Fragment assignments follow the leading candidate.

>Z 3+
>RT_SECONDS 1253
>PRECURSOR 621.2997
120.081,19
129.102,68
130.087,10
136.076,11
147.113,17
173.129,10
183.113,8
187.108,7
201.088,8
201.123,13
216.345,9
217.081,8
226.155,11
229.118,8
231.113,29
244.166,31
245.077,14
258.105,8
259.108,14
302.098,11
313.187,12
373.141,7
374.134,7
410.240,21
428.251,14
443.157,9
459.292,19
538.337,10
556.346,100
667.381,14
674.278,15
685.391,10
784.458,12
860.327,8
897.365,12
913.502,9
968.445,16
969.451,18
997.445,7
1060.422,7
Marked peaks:
m/z 556.346: y5
m/z 129.102: y1-H2O
m/z 410.240: PPSK internal
m/z 120.081: imm(F)
m/z 459.292: y4
m/z 147.113: y1
m/z 674.278: b6-H2O
m/z 245.077: DE internal
m/z 667.381: y6-H2O
m/z 259.108: b2-NH3
m/z 201.123: EV-CO internal
m/z 784.458: y7
m/z 313.187: PSK internal
m/z 302.098: DEG internal
m/z 130.087: y1-NH3
m/z 685.391: y6
m/z 538.337: y5-H2O
m/z 913.502: y8
m/z 229.118: EV internal
m/z 217.081: DE-CO internal
m/z 201.088: AE internal
m/z 374.134: b3-NH3
m/z 187.108: SV internal
m/z 1060.422: b10-H2O
Shortlist: {"QFDSVDEGAEVEPPSKK": "fairly high"}
PTMs: none
Chemical formula: C80H124N20O31
Intensity explained: 67%
Cleavages seen: 6 of 16
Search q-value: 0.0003
Neutral mass: 1860.877 Da

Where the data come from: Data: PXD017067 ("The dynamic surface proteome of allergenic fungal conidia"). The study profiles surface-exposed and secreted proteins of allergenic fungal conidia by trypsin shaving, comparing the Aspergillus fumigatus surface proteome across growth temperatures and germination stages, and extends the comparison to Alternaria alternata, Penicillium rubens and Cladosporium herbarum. The protease here was trypsin. Instrument used: Q Exactive.